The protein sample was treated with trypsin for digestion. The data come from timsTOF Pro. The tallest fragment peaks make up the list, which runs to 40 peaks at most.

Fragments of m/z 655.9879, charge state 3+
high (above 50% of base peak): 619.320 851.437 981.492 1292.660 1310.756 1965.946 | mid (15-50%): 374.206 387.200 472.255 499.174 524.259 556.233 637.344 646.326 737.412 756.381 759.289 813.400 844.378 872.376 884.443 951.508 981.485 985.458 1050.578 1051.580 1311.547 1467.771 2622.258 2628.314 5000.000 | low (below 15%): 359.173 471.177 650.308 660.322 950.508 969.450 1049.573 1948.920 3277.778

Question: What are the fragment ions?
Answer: 374.206 int. PYL, 471.177 a4, 472.255 y4, 499.174 b4, 619.320 y5, 650.308 precursor-NH3³⁺, 756.381 y6, 759.289 b6, 813.400 y7, 844.378 a7, 851.437 y15-NH3²⁺, 872.376 b7, 884.443 y8, 981.492 y9, 985.458 b8, 1467.771 y13, 1965.946 precursor

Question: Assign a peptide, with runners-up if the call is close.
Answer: C(+57.02)SNHPYLLPAGHFEAPR (0.99)
Probably mixed in: QMVVDVIHPDR, 2+, precursor 654.85. Ions: 359.173 b3, 387.200 y3, 524.259 y4, 637.344 y5, 950.508 y8, 1049.573 y9